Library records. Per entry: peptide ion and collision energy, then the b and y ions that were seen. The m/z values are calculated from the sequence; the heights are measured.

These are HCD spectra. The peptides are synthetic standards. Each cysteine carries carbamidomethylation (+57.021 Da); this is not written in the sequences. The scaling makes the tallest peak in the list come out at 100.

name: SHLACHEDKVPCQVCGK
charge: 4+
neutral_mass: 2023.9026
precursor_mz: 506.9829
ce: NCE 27
ms2:
  147.113: 12  # y1
  204.134: 7  # y2
  225.098: 63  # b2
  338.182: 12  # b3
  353.658: 10  # b6++
  364.165: 10  # y3
  393.185: 6  # b10+++
  418.179: 9  # b7++
  424.691: 52  # y7++
  425.536: 6  # b11+++
  463.233: 16  # y4
  474.225: 5  # y8++
  478.880: 10  # b12+++
  486.227: 19  # y12+++
  521.566: 7  # b13+++
  538.273: 5  # y9++
  539.571: 6  # y13+++
  539.740: 16  # b9++
  554.589: 7  # b14+++
  563.250: 31  # y14+++
  569.250: 11  # b5
  589.275: 13  # b10++
  591.292: 16  # y5
  595.786: 19  # y10++
  600.945: 100  # y15+++
  660.308: 22  # y11++
  728.837: 10  # y12++
  781.846: 5  # b13++
  831.380: 7  # b14++
  848.375: 34  # y7

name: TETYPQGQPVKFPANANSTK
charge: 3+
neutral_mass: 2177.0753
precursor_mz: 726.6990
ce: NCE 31
ms2:
  147.113: 2  # y1
  231.098: 45  # b2
  248.160: 2  # y2
  332.145: 23  # b3
  335.193: 3  # y3
  401.706: 4  # y8++
  475.241: 1  # y9++
  520.273: 2  # y5
  539.288: 2  # y10++
  634.315: 2  # y6
  637.349: 6  # y12++
  705.353: 2  # y7
  729.889: 8  # y14++
  793.918: 4  # y15++
  802.405: 25  # y8
  842.444: 100  # y16++
  923.976: 13  # y17++
  949.474: 12  # y9
  965.968: 3  # b18++
  974.500: 25  # y18++
  1077.569: 5  # y10
  1273.690: 15  # y12
  1458.770: 2  # y14

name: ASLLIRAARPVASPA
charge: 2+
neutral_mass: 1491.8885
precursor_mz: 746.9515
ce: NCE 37
ms2:
  159.076: 9  # b2
  187.108: 100  # y2
  272.160: 26  # b3
  274.140: 22  # y3
  385.245: 22  # b4
  476.806: 13  # b9++
  541.298: 9  # y6
  574.867: 9  # b11++
  610.385: 9  # b12++
  653.901: 17  # b13++
  654.430: 13  # b6
  702.428: 4  # b14++
  711.433: 65  # y14++
  768.436: 13  # y8
  796.504: 4  # b8
  839.473: 22  # y9
  952.605: 4  # b9

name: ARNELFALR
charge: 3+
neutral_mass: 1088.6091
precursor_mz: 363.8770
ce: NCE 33
ms2:
  175.119: 41  # y1
  228.146: 9  # b2
  236.119: 3  # b4++
  253.658: 1  # y4++
  288.203: 17  # y2
  342.188: 23  # b3
  359.240: 58  # y3
  471.231: 100  # b4
  506.309: 73  # y4
  584.315: 21  # b5
  619.393: 3  # y5
  731.383: 2  # b6

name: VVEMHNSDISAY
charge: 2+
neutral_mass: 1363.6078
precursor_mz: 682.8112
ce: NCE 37
ms2:
  182.081: 100  # y1
  199.144: 21  # b2
  253.118: 28  # y2
  328.187: 14  # b3
  340.150: 2  # y3
  456.698: 3  # b8++
  459.227: 3  # b4
  596.286: 19  # b5
  710.329: 15  # b6
  797.361: 8  # b7
  912.388: 57  # b8
  1025.472: 7  # b9
  1112.504: 2  # b10

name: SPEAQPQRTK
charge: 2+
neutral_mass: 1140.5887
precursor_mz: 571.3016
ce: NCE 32
ms2:
  147.113: 30  # y1
  185.092: 20  # b2
  314.135: 28  # b3
  385.172: 20  # b4
  404.262: 6  # y3
  414.738: 6  # y7++
  479.259: 11  # y8++
  498.249: 5  # b9++
  513.230: 18  # b5
  527.786: 35  # y9++
  629.373: 100  # y5
  757.432: 25  # y6
  828.469: 33  # y7
  957.511: 18  # y8

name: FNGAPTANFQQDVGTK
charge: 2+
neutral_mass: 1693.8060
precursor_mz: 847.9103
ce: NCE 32
ms2:
  147.113: 9  # y1
  262.119: 40  # b2
  305.182: 21  # y3
  319.140: 100  # b3
  390.177: 10  # b4
  404.250: 15  # y4
  519.277: 13  # y5
  647.336: 13  # y6
  653.325: 37  # y12++
  659.315: 7  # b7
  775.394: 13  # y7
  922.463: 12  # y8
  1036.506: 22  # y9
  1107.543: 21  # y10
  1208.591: 12  # y11
  1305.643: 87  # y12
  1433.702: 7  # y14

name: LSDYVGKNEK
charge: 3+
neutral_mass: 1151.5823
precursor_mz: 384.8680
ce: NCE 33
ms2:
  147.113: 11  # y1
  201.123: 4  # b2
  276.155: 5  # y2
  288.161: 3  # y5++
  316.150: 3  # b3
  337.695: 7  # y6++
  390.198: 25  # y3
  419.227: 15  # y7++
  476.740: 7  # y8++
  518.293: 8  # y4
  520.256: 12  # y9++
  575.315: 100  # y5
  674.383: 53  # y6
  837.446: 16  # y7
  952.473: 1  # y8

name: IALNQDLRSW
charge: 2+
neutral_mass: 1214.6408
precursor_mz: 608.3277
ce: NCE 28
ms2:
  185.128: 73  # b2
  205.097: 13  # y1
  292.129: 18  # y2
  298.213: 15  # b3
  402.704: 3  # y6++
  412.255: 7  # b4
  448.230: 25  # y3
  459.725: 12  # y7++
  462.767: 1  # b8++
  506.283: 3  # b9++
  516.267: 31  # y8++
  540.314: 4  # b5
  551.786: 8  # y9++
  561.314: 31  # y4
  655.341: 4  # b6
  676.341: 44  # y5
  768.425: 2  # b7
  804.400: 47  # y6
  918.443: 100  # y7
  924.526: 10  # b8
  1011.558: 6  # b9
  1031.527: 63  # y8
  1102.564: 40  # y9

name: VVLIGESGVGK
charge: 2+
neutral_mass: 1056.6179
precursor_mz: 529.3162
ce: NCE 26
ms2:
  199.144: 67  # b2
  204.134: 4  # y2
  312.228: 43  # b3
  360.224: 2  # y4
  373.706: 2  # y8++
  425.312: 7  # b4
  430.248: 21  # y9++
  447.256: 5  # y5
  479.782: 2  # y10++
  576.299: 5  # y6
  633.320: 85  # y7
  746.404: 53  # y8
  859.488: 100  # y9
  958.557: 5  # y10

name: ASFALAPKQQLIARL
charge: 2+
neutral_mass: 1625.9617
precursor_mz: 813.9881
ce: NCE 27
ms2:
  288.203: 2  # y2
  306.145: 10  # b3
  359.240: 5  # y3
  377.182: 20  # b4
  472.324: 3  # y4
  485.314: 2  # y8++
  490.266: 15  # b5
  533.840: 16  # y9++
  561.303: 10  # b6
  569.359: 15  # y10++
  585.408: 3  # y5
  625.901: 11  # y11++
  661.419: 11  # y12++
  713.467: 3  # y6
  734.954: 12  # y13++
  748.441: 6  # b14++
  778.470: 4  # y14++
  841.525: 8  # y7
  914.509: 2  # b9
  969.620: 3  # y8
  1042.568: 1  # b10
  1066.673: 100  # y9
  1137.710: 37  # y10
  1155.652: 1  # b11
  1250.794: 12  # y11
  1321.831: 4  # y12

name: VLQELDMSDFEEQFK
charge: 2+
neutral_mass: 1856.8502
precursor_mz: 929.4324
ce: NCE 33
ms2:
  147.113: 28  # y1
  213.160: 53  # b2
  294.181: 32  # y2
  341.218: 54  # b3
  422.240: 28  # y3
  470.261: 37  # b4
  551.282: 35  # y4
  583.345: 6  # b5
  680.325: 22  # y5
  698.372: 10  # b6
  827.393: 43  # y6
  942.420: 36  # y7
  1029.452: 77  # y8
  1160.493: 69  # y9
  1275.520: 100  # y10
  1388.604: 62  # y11
  1517.646: 44  # y12
  1645.705: 5  # y13

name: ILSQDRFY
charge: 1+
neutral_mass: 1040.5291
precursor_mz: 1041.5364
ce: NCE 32
ms2:
  227.175: 14  # b2
  314.207: 5  # b3
  329.150: 7  # y2
  442.266: 3  # b4
  485.251: 100  # y3
  557.293: 6  # b5
  600.278: 10  # y4
  713.394: 57  # b6
  728.336: 3  # y5
  860.462: 18  # b7
  928.452: 4  # y7

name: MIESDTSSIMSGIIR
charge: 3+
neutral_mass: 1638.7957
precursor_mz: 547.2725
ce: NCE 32
ms2:
  175.119: 14  # y1
  245.132: 16  # b2
  288.203: 7  # y2
  338.694: 4  # y6++
  374.174: 5  # b3
  401.287: 4  # y3
  458.309: 35  # y4
  461.206: 2  # b4
  545.341: 100  # y5
  576.233: 3  # b5
  676.381: 97  # y6
  698.343: 13  # y13++
  789.465: 11  # y7
  851.345: 6  # b8
  876.497: 7  # y8
  963.529: 2  # y9